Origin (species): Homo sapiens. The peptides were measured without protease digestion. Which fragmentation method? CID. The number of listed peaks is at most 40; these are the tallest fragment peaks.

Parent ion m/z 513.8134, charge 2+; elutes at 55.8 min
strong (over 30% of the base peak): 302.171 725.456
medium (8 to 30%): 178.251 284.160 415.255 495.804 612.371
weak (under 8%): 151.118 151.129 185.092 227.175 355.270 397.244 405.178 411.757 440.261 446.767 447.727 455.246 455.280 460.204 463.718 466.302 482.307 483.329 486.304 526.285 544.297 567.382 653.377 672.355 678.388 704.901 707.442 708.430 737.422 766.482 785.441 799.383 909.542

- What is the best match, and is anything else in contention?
  KILQELPSV (confidence 99%)

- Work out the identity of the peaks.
  185.092 int(PS) | 227.175 int(IL) | 284.160 y3-H2O | 302.171 y3 | 355.270 b3 | 397.244 y4-H2O | 411.757 b7 2+ | 415.255 y4 | 466.302 b4-NH3 | 483.329 b4 | 526.285 y5-H2O | 544.297 y5 | 612.371 b5 | 672.355 y6 | 707.442 b6-H2O | 708.430 b6-NH3 | 725.456 b6 | 785.441 y7 | 909.542 b8

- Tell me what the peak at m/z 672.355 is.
  What appears at m/z 672.355 is y6, namely the last 6 residues (QELPSV), charge 1+.

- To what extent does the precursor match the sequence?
  The calculated m/z equals 513.8133; accordingly, the error equals +0.1 ppm.

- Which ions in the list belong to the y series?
  y3, y4, y5, y6 and y7.

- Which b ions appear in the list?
  b3, b4, b5, b6, b7 and b8.